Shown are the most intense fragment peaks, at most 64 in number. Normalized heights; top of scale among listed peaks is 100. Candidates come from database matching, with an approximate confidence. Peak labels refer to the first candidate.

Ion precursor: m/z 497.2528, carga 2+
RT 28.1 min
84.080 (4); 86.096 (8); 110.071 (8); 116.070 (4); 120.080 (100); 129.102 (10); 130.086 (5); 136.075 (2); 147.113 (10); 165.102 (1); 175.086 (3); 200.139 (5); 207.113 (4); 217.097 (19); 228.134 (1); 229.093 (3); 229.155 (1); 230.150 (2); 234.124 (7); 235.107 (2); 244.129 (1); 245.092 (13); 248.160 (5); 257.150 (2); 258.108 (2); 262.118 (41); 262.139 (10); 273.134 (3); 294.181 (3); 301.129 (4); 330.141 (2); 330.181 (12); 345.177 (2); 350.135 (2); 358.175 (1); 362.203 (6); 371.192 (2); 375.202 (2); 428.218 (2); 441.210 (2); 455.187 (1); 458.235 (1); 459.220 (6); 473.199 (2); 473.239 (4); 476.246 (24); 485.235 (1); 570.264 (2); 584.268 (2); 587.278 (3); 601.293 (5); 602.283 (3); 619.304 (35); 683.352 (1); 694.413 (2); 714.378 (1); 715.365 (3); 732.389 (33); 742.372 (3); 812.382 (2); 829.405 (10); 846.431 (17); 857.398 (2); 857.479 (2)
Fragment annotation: 147.113 is y1, 248.160 is y2, 362.203 is y3, 476.246 is y4, 619.304 is y5, 732.389 is y6, 846.431 is y7, 262.118 is b2, 375.202 is b3, 129.102 is y1-18, 130.086 is y1-17, 230.150 is y2-18, 345.177 is y3-17, 458.235 is y4-18, 459.220 is y4-17, 601.293 is y5-18, 602.283 is y5-17, 714.378 is y6-18, 715.365 is y6-17, 829.405 is y7-17, 245.092 is b2-17, 358.175 is b3-17, 234.124 is a2, 200.139 is int(NI-28), 228.134 is int(NI), 229.093 is int(NN), 229.155 is int(IE[Methyl]-28), 257.150 is int(IE[Methyl]), 258.108 is int(E[Methyl]N), 330.141 is int(NNT), 371.192 is int(NIE[Methyl]), 473.199 is int(E[Methyl]NNT), 485.235 is int(NIE[Methyl]N), 84.080 is Imm-K-17, 86.096 is Imm-L/I, 120.080 is Imm-F
Ranking:
- FNIE[Methyl]NNTK [fairly high]
Molecular formula: C43H68N12O15 | Theoretical neutral mass: 992.4927 Da | Mass error: -1.7 ppm | Bonds covered: 7 of 7 | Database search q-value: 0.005 | Observed mass: 992.491 Da

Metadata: Origin (species): Prevotella intermedia ATCC 25611 = DSM 20706. Prevotella intermedia was fractionated into membrane, soluble, detergent-extracted inner membrane and outer membrane vesicle samples to characterise its O-glycoproteome. Some membrane and vesicle samples were partially deglycosylated with trifluoromethanesulfonic acid. Proteins were separated by SDS-PAGE into 12 gel segments, digested and analysed by LC-MS/MS. Sample details: strain: ATCC 25611. The protease here was trypsin. The instrument was Orbitrap Fusion Lumos.